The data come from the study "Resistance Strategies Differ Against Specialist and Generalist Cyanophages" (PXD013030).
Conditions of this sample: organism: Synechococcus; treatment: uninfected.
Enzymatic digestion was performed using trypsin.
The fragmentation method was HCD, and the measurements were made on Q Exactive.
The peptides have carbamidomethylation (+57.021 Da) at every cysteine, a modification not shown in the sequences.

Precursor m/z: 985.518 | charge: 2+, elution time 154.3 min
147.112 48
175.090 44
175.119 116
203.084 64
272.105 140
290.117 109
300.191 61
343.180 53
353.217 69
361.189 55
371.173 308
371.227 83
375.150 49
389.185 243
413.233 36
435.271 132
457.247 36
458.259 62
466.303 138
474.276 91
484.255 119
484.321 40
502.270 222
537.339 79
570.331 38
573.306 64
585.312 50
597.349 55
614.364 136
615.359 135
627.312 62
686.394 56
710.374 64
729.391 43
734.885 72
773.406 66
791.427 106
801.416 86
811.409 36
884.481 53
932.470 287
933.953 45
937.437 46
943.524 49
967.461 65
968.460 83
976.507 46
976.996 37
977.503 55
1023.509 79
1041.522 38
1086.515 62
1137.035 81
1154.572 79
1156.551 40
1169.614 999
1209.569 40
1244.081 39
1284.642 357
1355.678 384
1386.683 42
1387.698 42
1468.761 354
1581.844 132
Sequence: AMSVILADPETLDRPVDK
ID confidence: high
Modifications: none
Theoretical neutral mass: 1969.0190 Da
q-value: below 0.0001
Observed mass: 1969.021 Da
Stretches of unproven order: A1-M2, P9-E10, T11-L12, P15-D17
Fragment ions:
mz,ion
147.11,y1+
458.26,y4+
614.36,y5+
729.39,y6+
943.52,y8+
1169.61,y10+
585.31,y10++
1284.64,y11+
1355.68,y12+
1468.76,y13+
734.89,y13++
1581.84,y14+
791.43,y14++
884.48,y16++
203.08,b2+
290.12,b3+
389.19,b4+
502.27,b5+
615.36,b6+
686.39,b7+
801.42,b8+
272.11,b3-H2O+
371.17,b4-H2O+
484.26,b5-H2O+
175.09,a2+
361.19,a4+
474.28,a5+
976.51,prec-H2O++
977.00,prec-NH3++
300.19,internal-SVI
977.50,prec-NH3++ isotope